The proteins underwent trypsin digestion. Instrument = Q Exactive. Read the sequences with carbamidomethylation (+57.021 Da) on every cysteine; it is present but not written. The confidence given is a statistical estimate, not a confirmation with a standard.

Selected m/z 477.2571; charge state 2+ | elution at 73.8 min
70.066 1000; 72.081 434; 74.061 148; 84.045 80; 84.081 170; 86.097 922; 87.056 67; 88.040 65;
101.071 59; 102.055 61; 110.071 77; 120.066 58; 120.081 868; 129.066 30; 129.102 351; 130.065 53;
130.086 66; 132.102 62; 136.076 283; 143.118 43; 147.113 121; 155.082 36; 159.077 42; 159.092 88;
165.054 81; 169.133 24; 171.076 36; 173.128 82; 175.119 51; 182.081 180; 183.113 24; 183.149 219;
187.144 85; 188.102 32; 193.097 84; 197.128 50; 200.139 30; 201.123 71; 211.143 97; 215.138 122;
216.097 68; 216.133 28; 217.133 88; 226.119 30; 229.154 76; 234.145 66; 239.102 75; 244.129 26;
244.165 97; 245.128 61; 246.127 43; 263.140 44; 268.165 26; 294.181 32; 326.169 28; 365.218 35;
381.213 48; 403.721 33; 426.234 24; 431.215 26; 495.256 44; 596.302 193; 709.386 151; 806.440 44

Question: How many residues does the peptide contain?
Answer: Residues: 8.

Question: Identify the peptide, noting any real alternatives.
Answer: FPLTNFSK
P(correct): 99%

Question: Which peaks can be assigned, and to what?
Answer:
70.066 → immonium P
74.061 → immonium T
84.081 → immonium K-NH3
86.097 → immonium L/I
87.056 → immonium N
120.081 → immonium F
129.102 → y1-H2O
130.086 → y1-NH3
147.113 → y1
183.149 → internal-PL-CO
187.144 → internal-LT-CO
188.102 → internal-TN-CO
197.128 → internal-LT-H2O
211.143 → internal-PL
215.138 → internal-LT
216.097 → internal-TN
216.133 → y2-H2O
217.133 → a2
234.145 → y2
245.128 → b2
381.213 → y3
403.721 → y7^2+
426.234 → internal-PLTN
495.256 → y4
596.302 → y5
709.386 → y6
806.440 → y7

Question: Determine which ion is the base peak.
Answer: At m/z 70.066: immonium P, corresponding to the immonium ion of proline.

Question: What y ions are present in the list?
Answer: y1, y2, y3, y4, y5, y6 and y7.

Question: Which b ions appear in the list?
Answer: b2.